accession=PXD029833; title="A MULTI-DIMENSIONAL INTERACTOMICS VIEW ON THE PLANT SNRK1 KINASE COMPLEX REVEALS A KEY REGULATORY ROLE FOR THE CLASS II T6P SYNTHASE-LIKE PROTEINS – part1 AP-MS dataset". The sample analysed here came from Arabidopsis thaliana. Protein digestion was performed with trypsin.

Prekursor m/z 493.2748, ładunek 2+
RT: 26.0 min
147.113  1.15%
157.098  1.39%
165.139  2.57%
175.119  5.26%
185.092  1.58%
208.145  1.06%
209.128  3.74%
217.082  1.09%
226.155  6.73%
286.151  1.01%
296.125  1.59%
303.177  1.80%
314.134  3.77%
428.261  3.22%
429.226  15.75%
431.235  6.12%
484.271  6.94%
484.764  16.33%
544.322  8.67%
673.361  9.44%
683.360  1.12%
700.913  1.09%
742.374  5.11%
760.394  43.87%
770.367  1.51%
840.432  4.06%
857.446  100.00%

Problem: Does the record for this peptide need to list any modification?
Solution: No, none.

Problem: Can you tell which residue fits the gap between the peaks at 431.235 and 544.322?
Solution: gap=113.087; residue=leucine or isoleucine (L/I); residue mass=113.084

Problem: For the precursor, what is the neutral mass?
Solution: 984.535 Da = 2 × (m/z − 1.00728).

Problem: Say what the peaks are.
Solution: 157.098 -> int PS-CO; 175.119 -> y1; 185.092 -> int PS; 208.145 -> b2-H2O; 209.128 -> b2-NH3; 217.082 -> int SE; 226.155 -> b2; 286.151 -> y2-NH3; 296.125 -> int PSE-H2O; 303.177 -> y2; 314.134 -> int PSE; 429.226 -> y7(2+); 431.235 -> y3; 484.271 -> precursor-H2O(2+); 484.764 -> precursor-NH3(2+); 544.322 -> y4; 673.361 -> y5; 760.394 -> y6; 857.446 -> y7

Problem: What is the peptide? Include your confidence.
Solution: {"KPSEIQQR": "99%"}

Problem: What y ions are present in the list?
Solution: y1, y2, y3, y4, y5, y6 and y7.

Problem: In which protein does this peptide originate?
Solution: DEAD-box ATP-dependent RNA helicase 34 (RH34, Q9C8J1), residues 44 to 51 (shared; other genes: 2).

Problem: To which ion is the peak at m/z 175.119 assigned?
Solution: m/z 175.119 is identified as y1, representing the last residue (R), charge 1+.

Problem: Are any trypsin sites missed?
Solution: No missed sites.